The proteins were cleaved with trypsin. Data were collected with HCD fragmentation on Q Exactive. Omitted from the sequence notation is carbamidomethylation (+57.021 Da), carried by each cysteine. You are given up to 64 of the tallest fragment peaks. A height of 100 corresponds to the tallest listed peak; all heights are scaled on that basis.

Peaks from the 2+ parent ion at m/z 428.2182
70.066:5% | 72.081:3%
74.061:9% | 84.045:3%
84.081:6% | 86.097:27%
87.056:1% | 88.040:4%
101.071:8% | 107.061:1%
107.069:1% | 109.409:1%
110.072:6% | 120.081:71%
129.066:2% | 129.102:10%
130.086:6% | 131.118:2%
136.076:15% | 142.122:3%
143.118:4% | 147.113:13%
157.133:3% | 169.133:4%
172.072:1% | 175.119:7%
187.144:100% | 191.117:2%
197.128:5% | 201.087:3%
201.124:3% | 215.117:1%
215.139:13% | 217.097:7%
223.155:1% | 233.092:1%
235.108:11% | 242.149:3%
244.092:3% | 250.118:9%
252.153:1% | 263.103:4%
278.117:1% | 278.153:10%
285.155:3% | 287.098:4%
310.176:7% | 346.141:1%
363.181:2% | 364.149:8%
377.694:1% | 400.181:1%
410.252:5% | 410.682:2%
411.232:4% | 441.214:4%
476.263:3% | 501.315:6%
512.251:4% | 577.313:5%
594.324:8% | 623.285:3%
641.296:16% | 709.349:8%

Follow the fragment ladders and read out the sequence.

The precursor's neutral mass is 854.422 Da, given m/z 428.2182 and charge 2+.

y series (read from the C-terminus; start 19.018, water plus a proton):
y1 147.113: +128.095 = K
y2 278.153: +131.040 = M
y3 441.214: +163.061 = Y
y4 512.251: +71.037 = A
y5 641.296: +129.045 = E
Subtracting the last y ion from MH+: 214.13 = perhaps L/I + T (order unknown)

So far the sequence reads <214.13>EAYMK, with masses in place of the unread parts.

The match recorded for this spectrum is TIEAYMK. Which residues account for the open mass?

214.13 = TI (calculated 214.132)
Total: 854.421 Da calculated, 854.422 Da from the precursor.

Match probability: 99%
Identified fragments: a2 (187.14), immonium L/I (86.10), y5 (641.30), immonium Y (136.08), b2 (215.14), y1 (147.11), int(AY) (235.11), y2 (278.15), y1-H2O (129.10), a1 (74.06), int(EAY) (364.15), y1-NH3 (130.09), immonium K-NH3 (84.08), b2-H2O (197.13), y4 (512.25), y3 (441.21), y5-H2O (623.29), immonium E-H2O (84.05), int(EA) (201.09), int(EAY-H2O) (346.14), y6++ (377.69)